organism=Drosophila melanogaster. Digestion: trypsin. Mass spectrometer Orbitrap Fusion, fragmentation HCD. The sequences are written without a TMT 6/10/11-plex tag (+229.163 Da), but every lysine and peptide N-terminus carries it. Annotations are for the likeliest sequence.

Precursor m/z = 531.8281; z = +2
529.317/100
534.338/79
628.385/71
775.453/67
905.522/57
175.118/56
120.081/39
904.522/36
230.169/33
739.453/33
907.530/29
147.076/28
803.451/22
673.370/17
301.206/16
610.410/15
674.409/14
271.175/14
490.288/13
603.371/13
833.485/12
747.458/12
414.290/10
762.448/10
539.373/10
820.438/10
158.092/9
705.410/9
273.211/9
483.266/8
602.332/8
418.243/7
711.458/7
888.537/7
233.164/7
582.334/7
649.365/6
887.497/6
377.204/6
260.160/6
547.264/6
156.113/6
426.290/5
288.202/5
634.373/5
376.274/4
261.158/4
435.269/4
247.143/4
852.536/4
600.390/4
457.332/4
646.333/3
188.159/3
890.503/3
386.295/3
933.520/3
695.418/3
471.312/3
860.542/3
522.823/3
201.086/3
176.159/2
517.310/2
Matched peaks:
y1	175.118
y2	288.202
y3	435.269
y4	534.338
y5	649.365
y6	762.448
b1	301.206
b2	414.290
b3	529.317
b4	628.385
b5	775.453
b6	888.537
y1-NH3	158.092
y2-NH3	271.175
y3-NH3	418.243
y4-NH3	517.310
a1	273.211
a2	386.295
a4	600.390
a5	747.458
a6	860.542
parent-H2O²⁺	522.823
int(FI-CO)	233.164
int(VF)	247.143
int(FI)	261.158
immonium F	120.081
intact tag	230.169
Proposed peptide: ALDVFIR (secure)
Elemental formula: C47[13C]4H84N11[15N]O12; Theoretical neutral mass: 1061.6436 Da; Bonds covered: 6 of 6; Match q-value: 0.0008; Protein match: Retrovirus-related Gag polyprotein from transposon opus (gag, Q8I7Q0); Position in protein: 210-216; Observed mass: 1061.642 Da